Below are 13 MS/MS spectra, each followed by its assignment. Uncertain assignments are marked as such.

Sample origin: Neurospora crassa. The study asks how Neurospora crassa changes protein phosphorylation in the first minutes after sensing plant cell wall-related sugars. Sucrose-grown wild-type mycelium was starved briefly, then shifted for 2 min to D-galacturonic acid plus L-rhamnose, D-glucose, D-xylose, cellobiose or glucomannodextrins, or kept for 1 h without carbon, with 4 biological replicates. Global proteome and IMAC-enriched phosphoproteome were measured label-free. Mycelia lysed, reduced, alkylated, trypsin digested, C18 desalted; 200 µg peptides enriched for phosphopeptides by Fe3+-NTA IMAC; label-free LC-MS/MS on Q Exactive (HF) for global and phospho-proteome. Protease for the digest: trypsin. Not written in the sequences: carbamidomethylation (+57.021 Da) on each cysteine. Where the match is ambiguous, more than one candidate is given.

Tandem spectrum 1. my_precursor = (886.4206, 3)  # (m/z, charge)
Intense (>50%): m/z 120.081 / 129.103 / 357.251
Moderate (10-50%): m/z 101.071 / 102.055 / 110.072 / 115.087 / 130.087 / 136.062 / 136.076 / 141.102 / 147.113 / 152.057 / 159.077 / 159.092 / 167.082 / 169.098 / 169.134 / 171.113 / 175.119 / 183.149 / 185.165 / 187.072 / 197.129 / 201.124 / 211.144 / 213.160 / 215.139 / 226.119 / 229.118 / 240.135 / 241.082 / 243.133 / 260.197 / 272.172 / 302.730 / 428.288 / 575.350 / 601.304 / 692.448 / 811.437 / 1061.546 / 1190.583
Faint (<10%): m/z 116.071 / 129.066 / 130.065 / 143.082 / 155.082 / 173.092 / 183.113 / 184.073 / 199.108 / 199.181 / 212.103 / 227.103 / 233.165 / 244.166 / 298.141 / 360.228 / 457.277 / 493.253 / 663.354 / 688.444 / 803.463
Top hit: EKVS(+79.97)VEVESTGEIEEEDLFAPLK 0.80; EKVSVEVES(+79.97)TGEIEEEDLFAPLK 0.05; none of these 0.15
These differ only in where the modification sits.
Labelled peaks, assuming the first: 102.055 a1, 120.081 immonium F, 129.103 y1-H2O, 130.087 y1-NH3, 147.113 y1, 240.135 b2-H2O, 260.197 y2, 357.251 y3, 428.288 y4, 575.350 y5, 688.444 y6, 803.463 y7, 1061.546 y9, 1190.583 y10

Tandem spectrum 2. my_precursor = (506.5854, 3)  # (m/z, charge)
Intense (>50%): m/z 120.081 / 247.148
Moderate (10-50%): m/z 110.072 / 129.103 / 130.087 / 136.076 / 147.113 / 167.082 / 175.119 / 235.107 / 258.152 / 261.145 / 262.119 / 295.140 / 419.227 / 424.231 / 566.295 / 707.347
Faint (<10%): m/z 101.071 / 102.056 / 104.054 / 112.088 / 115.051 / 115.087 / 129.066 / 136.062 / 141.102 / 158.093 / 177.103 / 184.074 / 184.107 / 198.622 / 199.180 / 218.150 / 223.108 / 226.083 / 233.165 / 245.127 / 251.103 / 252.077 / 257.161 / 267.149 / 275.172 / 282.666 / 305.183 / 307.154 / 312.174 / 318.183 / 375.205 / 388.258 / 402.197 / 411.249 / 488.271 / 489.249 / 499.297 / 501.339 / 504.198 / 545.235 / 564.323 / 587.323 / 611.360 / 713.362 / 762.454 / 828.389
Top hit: YSPS(+79.97)QIGGFILQK 0.75; YS(+79.97)PSQIGGFILQK 0.20
These differ only in where the modification sits.
Labelled peaks, assuming the first: 101.071 immonium Q, 120.081 immonium F, 129.103 y1-H2O, 130.087 y1-NH3, 136.076 immonium Y, 147.113 y1, 223.108 a2, 251.103 b2, 257.161 y2-H2O, 262.119 internal-GGF, 275.172 y2, 318.183 internal-GFI, 375.205 internal-IGGF, 388.258 y3, 501.339 y4, 545.235 b5-H3PO4, 762.454 y7

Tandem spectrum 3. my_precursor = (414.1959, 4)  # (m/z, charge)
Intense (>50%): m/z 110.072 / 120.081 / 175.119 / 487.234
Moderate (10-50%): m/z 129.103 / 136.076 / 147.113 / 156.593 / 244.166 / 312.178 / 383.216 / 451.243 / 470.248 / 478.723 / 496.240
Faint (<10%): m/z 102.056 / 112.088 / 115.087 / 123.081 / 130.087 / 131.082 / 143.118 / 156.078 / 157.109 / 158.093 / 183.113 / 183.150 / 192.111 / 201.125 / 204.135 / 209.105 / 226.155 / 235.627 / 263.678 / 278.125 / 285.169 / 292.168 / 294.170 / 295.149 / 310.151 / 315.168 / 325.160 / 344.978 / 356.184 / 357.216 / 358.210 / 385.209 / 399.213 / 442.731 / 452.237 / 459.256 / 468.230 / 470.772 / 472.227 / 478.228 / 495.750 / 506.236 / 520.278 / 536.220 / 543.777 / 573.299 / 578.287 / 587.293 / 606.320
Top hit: RQNS(+79.97)SRFDISAHR 0.70; RQNSS(+79.97)RFDISAHR 0.25
These differ only in where the modification sits.
Labelled peaks, assuming the first: 110.072 immonium H, 112.088 immonium R-NH3, 120.081 immonium F, 156.593 y2++, 157.109 y1-H2O, 158.093 y1-NH3, 175.119 y1, 183.113 internal-IS-H2O, 192.111 y3++, 201.125 internal-IS, 209.105 internal-AH, 235.627 y4++, 285.169 b2, 292.168 y5++, 294.170 y2-H2O, 295.149 y2-NH3, 312.178 y2, 356.184 b6-H3PO4++, 383.216 y3, 399.213 b3, 452.237 y4-H2O, 468.230 b4-H3PO4, 470.248 y4, 487.234 b8-H3PO4++, 506.236 internal-SRFD, 536.220 b8++, 543.777 b9-H3PO4++, 587.293 b10-H3PO4++

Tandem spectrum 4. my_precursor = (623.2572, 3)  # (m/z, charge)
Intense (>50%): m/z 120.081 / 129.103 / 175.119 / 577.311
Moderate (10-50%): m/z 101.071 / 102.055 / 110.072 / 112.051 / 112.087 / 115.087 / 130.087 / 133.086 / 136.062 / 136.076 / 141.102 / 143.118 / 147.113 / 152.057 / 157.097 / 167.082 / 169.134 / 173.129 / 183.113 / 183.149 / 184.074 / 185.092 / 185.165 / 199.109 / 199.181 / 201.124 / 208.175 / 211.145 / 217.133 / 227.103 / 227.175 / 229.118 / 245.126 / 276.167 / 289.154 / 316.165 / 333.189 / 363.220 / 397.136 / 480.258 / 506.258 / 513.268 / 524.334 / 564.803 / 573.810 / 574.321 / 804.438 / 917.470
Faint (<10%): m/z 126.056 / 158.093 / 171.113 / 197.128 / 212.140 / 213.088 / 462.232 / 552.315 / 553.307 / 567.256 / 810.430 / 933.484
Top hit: SSYHGSYS(+79.97)DQVPFASR 0.25; SSYHGS(+79.97)YSDQVPFASR 0.25; SS(+79.97)YHGSYSDQVPFASR 0.15; SSYHGSY(+79.97)SDQVPFASR 0.10; none of these 0.25
These differ only in where the modification sits.
Labelled peaks, assuming the first: 101.071 immonium Q, 110.072 immonium H, 112.087 immonium R-NH3, 120.081 immonium F, 136.076 immonium Y, 158.093 y1-NH3, 175.119 y1, 245.126 y2-NH3, 316.165 y3-NH3, 333.189 y3, 480.258 y4, 577.311 y5, 804.438 y7

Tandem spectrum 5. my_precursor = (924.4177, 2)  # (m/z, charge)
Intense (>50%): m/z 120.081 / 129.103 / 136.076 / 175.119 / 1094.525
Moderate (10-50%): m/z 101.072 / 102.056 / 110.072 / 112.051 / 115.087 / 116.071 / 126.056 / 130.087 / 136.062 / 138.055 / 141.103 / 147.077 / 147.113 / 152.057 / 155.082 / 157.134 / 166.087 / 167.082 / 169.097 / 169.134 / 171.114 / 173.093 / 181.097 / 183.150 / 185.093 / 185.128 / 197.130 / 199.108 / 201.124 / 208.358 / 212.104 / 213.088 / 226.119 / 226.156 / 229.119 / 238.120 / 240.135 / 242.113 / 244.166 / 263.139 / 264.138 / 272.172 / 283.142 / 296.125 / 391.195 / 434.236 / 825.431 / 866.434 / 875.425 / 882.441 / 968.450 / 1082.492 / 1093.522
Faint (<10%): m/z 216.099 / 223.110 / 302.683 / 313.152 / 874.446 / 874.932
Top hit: KSS(+79.97)VNVANPDQHGDATK 0.35; KS(+79.97)SVNVANPDQHGDATK 0.25; none of these 0.40
These differ only in where the modification sits.
Labelled peaks, assuming the first: 101.072 immonium Q, 110.072 immonium H, 129.103 y1-H2O, 130.087 y1-NH3, 147.113 y1, 199.108 b2-NH3, 875.425 prec-H3PO4++, 968.450 y9, 1082.492 y10

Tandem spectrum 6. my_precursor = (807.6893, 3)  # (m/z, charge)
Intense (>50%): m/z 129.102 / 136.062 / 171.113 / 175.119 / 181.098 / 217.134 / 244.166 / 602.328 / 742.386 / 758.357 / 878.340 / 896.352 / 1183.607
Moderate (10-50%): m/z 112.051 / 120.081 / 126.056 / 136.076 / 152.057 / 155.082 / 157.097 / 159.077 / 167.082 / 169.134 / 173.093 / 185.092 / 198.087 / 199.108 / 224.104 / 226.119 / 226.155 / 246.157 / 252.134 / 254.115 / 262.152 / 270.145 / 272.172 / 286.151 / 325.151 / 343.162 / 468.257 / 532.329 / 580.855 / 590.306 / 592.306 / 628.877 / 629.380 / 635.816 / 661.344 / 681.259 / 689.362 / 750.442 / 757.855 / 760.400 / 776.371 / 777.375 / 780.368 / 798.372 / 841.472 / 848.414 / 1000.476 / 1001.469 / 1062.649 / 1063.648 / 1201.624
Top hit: RET(+79.97)VDTNPFPSS(+79.97)AVASPTTAGR 0.45; RET(+79.97)VDTNPFPS(+79.97)SAVASPTTAGR 0.25; RET(+79.97)VDTNPFPSSAVAS(+79.97)PTTAGR 0.15
These differ only in where the modification sits.
Labelled peaks, assuming the first: 120.081 immonium F, 175.119 y1, 286.151 b2, 468.257 b4-H3PO4, 592.306 y13-H3PO4++, 602.328 y6, 681.259 b5, 689.362 y7, 742.386 y8-H2O, 760.400 y8, 798.372 b7-H3PO4, 878.340 b7-H2O, 896.352 b7, 1183.607 y13-H3PO4

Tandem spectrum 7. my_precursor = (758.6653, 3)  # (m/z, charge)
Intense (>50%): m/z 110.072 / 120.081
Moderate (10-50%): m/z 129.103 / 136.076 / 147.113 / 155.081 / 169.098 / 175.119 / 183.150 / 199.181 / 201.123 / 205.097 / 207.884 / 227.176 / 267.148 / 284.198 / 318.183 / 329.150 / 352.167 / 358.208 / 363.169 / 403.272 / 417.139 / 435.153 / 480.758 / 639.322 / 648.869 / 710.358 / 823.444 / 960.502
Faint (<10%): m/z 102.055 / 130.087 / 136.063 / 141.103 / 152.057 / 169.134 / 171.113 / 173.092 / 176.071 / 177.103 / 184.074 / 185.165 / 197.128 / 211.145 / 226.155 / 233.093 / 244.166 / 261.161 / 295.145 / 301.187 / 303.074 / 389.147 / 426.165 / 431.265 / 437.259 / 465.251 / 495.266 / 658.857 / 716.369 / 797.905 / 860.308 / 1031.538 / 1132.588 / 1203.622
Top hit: S(+79.97)YSDFYDIATAHLAGSHGGPK 0.75; SYS(+79.97)DFYDIATAHLAGSHGGPK 0.20
These differ only in where the modification sits.
Labelled peaks, assuming the first: 110.072 immonium H, 120.081 immonium F, 129.103 y1-H2O, 130.087 y1-NH3, 136.076 immonium Y, 147.113 y1, 155.081 internal-GP, 173.092 internal-AT, 226.155 y2-H2O, 233.093 b2-H3PO4, 244.166 y2, 301.187 y3, 303.074 a2, 358.208 y4, 426.165 internal-DFY, 435.153 b4-H3PO4, 480.758 y10++, 495.266 y5, 639.322 y7, 658.857 y14++, 710.358 y8, 716.369 y15++, 797.905 y16++, 823.444 y9, 860.308 b7-H3PO4, 960.502 y10, 1031.538 y11, 1132.588 y12, 1203.622 y13

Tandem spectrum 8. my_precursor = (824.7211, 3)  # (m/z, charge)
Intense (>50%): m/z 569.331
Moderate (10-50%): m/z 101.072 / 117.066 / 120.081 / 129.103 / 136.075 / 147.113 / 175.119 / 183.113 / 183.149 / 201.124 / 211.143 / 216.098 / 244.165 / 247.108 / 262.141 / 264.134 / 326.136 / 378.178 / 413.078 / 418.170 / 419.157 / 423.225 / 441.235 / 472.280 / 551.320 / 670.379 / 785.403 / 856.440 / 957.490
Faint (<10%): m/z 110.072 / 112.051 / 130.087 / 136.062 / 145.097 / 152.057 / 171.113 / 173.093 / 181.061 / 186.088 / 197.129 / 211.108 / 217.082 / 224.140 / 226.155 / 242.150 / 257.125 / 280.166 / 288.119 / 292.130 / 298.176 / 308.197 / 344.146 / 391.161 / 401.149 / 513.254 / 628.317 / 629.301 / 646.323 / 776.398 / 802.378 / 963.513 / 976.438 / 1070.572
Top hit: QYGSPLS(+79.97)SSSLSQLTADTPPLDK 0.30; QYGSPLSS(+79.97)SSLSQLTADTPPLDK 0.20; QYGSPLSSSS(+79.97)LSQLTADTPPLDK 0.20; QYGSPLSSS(+79.97)SLSQLTADTPPLDK 0.15; none of these 0.15
These differ only in where the modification sits.
Labelled peaks, assuming the first: 101.072 a1, 129.103 y1-H2O, 130.087 y1-NH3, 136.075 immonium Y, 145.097 internal-TA-CO, 147.113 y1, 173.093 internal-TA, 183.113 internal-SL-H2O, 183.149 internal-PL-CO, 201.124 internal-SL, 211.143 internal-PL, 216.098 internal-SQ, 217.082 internal-DT, 242.150 internal-QL, 262.141 y2, 264.134 a2, 280.166 internal-SPL-H2O, 288.119 internal-TAD, 292.130 b2, 298.176 internal-SPL, 308.197 internal-PPL, 418.170 b4-H2O, 419.157 b4-NH3, 423.225 internal-PPLD, 472.280 y4, 551.320 y5-H2O, 569.331 y5, 628.317 b6-H2O, 629.301 b6-NH3, 646.323 b6, 670.379 y6, 785.403 y7, 802.378 b8-H3PO4, 856.440 y8, 957.490 y9, 976.438 b10-H3PO4, 1070.572 y10

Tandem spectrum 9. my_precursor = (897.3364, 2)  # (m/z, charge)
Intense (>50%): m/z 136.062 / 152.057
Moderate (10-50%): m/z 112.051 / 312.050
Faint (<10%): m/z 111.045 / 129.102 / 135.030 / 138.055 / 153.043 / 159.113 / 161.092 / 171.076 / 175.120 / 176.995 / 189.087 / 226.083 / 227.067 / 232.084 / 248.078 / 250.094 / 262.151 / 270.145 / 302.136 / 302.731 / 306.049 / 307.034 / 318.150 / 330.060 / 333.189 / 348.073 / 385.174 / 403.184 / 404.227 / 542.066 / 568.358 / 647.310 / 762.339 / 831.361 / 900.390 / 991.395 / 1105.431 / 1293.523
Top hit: TSVDSTNCS(+79.97)DNEAASR 0.98
Labelled peaks: 161.092 a2, 171.076 b2-H2O, 175.120 y1, 189.087 b2, 262.151 y2, 270.145 b3-H2O, 333.189 y3, 385.174 b4-H2O, 403.184 b4, 404.227 y4, 647.310 y6, 762.339 y7, 831.361 y8-H3PO4, 991.395 y9-H3PO4, 1105.431 y10-H3PO4, 1293.523 y12-H3PO4

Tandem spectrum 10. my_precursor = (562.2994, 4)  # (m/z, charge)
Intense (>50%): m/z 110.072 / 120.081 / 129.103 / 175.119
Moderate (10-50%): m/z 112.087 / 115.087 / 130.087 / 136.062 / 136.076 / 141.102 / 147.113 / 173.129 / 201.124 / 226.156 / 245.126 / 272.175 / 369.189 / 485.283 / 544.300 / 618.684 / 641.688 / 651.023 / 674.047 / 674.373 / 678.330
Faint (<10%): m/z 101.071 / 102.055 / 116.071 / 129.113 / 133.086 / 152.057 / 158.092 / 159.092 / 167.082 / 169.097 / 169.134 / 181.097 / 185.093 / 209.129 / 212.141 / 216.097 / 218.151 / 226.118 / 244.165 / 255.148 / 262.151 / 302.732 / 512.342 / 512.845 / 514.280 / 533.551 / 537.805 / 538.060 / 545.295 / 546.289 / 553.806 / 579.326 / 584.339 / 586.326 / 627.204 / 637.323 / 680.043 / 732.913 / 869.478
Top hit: KPS(+79.97)VSSVGTRPSIGATRPVGGR 0.15; KPSVSS(+79.97)VGTRPSIGATRPVGGR 0.10; KPSVSSVGT(+79.97)RPSIGATRPVGGR 0.10; KPSVS(+79.97)SVGTRPSIGATRPVGGR 0.10; none of these 0.55
These differ only in where the modification sits.
Labelled peaks, assuming the first: 112.087 immonium R-NH3, 129.113 immonium R, 158.092 y1-NH3, 175.119 y1, 209.129 b2-NH3, 226.156 b2, 485.283 y5, 537.805 prec-H3PO4++++, 538.060 prec-H3PO4++++ iso1, 584.339 y12++, 618.684 y19+++, 732.913 y15-NH3++, 869.478 y18-NH3++

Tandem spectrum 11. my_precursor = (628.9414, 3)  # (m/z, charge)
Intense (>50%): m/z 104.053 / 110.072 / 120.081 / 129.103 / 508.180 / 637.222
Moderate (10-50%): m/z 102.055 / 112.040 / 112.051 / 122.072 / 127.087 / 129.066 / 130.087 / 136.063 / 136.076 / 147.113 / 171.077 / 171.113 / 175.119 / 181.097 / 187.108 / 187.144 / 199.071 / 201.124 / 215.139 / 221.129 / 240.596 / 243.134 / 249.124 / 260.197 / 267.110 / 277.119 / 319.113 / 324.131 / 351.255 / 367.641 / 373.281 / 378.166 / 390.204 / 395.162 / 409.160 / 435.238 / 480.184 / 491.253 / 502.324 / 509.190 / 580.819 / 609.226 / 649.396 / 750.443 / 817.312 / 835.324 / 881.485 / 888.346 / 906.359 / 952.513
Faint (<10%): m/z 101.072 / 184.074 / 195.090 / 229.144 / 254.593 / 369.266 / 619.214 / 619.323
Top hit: (+42.01)-S(+79.97)SDGHEPTAMTFELLK 0.75; (+42.01)-SS(+79.97)DGHEPTAMTFELLK 0.20
These differ only in where the modification sits.
Labelled peaks, assuming the first: 102.055 immonium E, 104.053 immonium M, 110.072 immonium H, 120.081 immonium F, 129.103 y1-H2O, 130.087 y1-NH3, 147.113 y1, 187.144 y3++, 195.090 internal-GH, 199.071 b2-H3PO4, 215.139 internal-EL-CO, 221.129 internal-TF-CO, 243.134 internal-EL, 249.124 internal-TF, 254.593 b5-H3PO4++, 260.197 y2, 267.110 internal-HE, 277.119 internal-FE, 319.113 b6-H3PO4++, 324.131 internal-GHE, 367.641 b7-H3PO4++, 373.281 y3, 378.166 internal-TFE, 390.204 internal-FEL, 491.253 internal-TFEL, 502.324 y4, 508.180 b5-H3PO4, 637.222 b6-H3PO4, 649.396 y5, 750.443 y6, 835.324 b8-H3PO4, 881.485 y7, 906.359 b9-H3PO4, 952.513 y8

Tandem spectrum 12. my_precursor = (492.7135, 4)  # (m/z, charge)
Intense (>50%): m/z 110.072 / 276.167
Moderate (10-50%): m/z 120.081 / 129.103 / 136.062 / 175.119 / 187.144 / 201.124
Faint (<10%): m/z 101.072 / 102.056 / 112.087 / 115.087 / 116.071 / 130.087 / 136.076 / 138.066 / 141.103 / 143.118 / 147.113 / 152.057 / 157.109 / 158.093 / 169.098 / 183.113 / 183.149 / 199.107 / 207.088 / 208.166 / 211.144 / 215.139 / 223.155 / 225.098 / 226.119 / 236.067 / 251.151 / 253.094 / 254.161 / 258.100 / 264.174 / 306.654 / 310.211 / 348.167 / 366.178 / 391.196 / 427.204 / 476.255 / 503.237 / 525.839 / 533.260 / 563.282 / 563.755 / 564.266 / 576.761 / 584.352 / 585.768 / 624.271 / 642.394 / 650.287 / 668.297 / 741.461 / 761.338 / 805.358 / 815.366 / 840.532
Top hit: RPTS(+79.97)EDHHLDHATDTR 0.50; RPT(+79.97)SEDHHLDHATDTR 0.50
These differ only in where the modification sits.
Labelled peaks, assuming the first: 102.056 immonium E, 110.072 immonium H, 112.087 immonium R-NH3, 157.109 y1-H2O, 158.093 y1-NH3, 175.119 y1, 199.107 internal-PT, 223.155 internal-HL-CO, 251.151 internal-HL, 253.094 b4-NH3++, 254.161 b2, 276.167 y2, 366.178 internal-HLD, 391.196 y3, 503.237 internal-DHHL, 533.260 y9++, 563.282 y5, 585.768 b10-H3PO4++, 650.287 y11-H2O++, 668.297 b6-H3PO4, 805.358 b7-H3PO4, 815.366 y7

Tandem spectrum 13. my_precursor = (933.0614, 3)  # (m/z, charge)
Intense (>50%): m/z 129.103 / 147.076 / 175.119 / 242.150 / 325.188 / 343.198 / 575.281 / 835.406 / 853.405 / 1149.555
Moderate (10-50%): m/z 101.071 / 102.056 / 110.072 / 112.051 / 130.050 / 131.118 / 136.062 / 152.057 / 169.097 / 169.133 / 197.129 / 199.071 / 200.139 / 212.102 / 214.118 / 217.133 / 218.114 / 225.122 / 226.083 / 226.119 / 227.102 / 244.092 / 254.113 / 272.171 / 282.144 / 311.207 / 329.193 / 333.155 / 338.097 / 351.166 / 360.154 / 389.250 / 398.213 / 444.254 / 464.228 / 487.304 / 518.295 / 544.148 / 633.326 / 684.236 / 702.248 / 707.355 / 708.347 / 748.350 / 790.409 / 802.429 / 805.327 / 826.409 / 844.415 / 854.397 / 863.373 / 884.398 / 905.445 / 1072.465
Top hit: ENEPPSSPSS(+79.97)PPSSSTPFDSSEPSKR 0.40; ENEPPSS(+79.97)PSSPPSSSTPFDSSEPSKR 0.35; ENEPPSSPS(+79.97)SPPSSSTPFDSSEPSKR 0.10; none of these 0.15
These differ only in where the modification sits.
Labelled peaks, assuming the first: 102.056 a1, 175.119 y1, 226.083 b2-H2O, 244.092 b2, 282.144 internal-PPS, 360.154 internal-PFD, 487.304 y4, 575.281 y10++, 790.409 y7, 853.405 y16++, 1072.465 y20++, 1149.555 y10